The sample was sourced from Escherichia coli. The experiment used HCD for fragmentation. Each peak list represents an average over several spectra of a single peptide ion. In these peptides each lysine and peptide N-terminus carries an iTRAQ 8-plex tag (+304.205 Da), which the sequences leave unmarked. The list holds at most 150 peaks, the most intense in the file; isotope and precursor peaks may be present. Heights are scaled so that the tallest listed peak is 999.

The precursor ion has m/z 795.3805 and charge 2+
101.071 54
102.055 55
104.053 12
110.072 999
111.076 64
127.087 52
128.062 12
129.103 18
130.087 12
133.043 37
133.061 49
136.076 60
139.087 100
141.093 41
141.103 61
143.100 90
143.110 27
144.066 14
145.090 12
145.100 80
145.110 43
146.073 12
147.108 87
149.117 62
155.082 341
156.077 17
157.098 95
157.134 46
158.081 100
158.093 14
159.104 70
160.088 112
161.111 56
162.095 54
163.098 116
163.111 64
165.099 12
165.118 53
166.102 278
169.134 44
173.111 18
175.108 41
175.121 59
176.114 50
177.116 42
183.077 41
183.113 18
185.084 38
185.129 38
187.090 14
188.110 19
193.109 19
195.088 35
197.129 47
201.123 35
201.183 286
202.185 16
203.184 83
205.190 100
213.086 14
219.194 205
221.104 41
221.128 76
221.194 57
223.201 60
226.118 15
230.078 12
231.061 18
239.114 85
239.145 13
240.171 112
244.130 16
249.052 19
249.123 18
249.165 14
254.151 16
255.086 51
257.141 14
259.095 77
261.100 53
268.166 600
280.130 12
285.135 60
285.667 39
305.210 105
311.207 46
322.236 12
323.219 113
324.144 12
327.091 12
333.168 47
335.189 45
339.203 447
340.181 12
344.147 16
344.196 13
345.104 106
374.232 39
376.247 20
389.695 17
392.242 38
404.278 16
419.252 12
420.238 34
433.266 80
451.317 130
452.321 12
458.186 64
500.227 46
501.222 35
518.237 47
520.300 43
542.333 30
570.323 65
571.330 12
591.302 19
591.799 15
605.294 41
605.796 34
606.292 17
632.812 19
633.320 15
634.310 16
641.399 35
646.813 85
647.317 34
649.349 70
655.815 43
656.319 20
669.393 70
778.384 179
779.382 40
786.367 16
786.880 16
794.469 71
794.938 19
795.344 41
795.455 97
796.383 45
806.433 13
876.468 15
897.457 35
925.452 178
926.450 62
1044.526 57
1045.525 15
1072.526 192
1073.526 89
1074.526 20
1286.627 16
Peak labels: 133.061: y1+; 280.130: y2+; 518.237: y4+; 392.242: b1+; 520.300: b2+; 649.349: b3+; 778.384: b4+; 925.452: b5+; 1072.526: b6+; 605.294: b7++; 655.815: b8++; 500.227: y4-H2O+; 324.144: y5-H2O++; 646.813: b8-H2O++; 897.457: a5+; 1044.526: a6+; 786.367: p-H2O++; 786.880: p-NH3++; 101.071: immonium Q; 102.055: immonium E; 110.072: immonium H; 305.210: intact tag; 111.076: immonium H isotope; 605.796: b7++ isotope; 606.292: b7++ 2nd isotope; 647.317: b8-H2O++ isotope; 656.319: b8++ isotope; 779.382: b4+ isotope; 926.450: b5+ isotope; 1045.525: a6+ isotope; 1073.526: b6+ isotope; 1074.526: b6+ 2nd isotope
Proposed sequence: SQEEFFHTFN, probability 99%
Modifications: only the fixed ones | Intensity explained: 29% | Organism: Escherichia coli